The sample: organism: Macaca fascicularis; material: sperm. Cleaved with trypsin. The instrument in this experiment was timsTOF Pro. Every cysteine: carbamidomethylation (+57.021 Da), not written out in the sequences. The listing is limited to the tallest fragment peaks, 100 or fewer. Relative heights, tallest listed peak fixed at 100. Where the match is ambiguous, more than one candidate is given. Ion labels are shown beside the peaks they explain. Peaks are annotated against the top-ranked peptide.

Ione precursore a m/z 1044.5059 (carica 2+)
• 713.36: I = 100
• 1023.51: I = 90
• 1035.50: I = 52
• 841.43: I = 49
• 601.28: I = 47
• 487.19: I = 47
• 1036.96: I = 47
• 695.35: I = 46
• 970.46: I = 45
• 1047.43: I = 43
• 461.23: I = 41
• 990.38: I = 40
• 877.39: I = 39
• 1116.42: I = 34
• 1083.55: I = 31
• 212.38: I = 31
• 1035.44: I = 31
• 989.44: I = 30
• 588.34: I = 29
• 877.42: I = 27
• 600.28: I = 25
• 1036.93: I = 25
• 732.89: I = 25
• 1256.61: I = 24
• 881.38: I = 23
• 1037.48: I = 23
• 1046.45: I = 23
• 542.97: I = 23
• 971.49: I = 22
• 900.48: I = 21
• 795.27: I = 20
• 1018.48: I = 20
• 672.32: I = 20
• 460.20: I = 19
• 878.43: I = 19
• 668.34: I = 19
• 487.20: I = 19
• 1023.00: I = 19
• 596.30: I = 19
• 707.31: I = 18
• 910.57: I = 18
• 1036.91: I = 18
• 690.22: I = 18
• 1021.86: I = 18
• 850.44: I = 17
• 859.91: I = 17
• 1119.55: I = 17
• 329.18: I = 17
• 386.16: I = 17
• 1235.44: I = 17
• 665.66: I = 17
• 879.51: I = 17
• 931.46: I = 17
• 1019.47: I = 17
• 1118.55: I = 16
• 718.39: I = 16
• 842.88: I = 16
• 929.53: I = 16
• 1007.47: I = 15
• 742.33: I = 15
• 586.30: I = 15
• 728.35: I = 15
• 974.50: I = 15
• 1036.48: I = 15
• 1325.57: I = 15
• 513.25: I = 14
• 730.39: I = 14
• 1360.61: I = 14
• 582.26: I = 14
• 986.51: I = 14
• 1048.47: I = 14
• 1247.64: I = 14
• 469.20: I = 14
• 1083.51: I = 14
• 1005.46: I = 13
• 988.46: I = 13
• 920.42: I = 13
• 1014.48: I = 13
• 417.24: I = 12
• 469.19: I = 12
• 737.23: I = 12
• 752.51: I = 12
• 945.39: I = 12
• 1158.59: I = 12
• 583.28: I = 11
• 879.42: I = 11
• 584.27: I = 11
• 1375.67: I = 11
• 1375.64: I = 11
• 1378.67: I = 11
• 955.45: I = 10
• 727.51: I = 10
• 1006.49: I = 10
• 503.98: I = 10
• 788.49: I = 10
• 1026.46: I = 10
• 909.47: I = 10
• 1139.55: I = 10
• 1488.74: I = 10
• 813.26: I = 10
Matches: not identified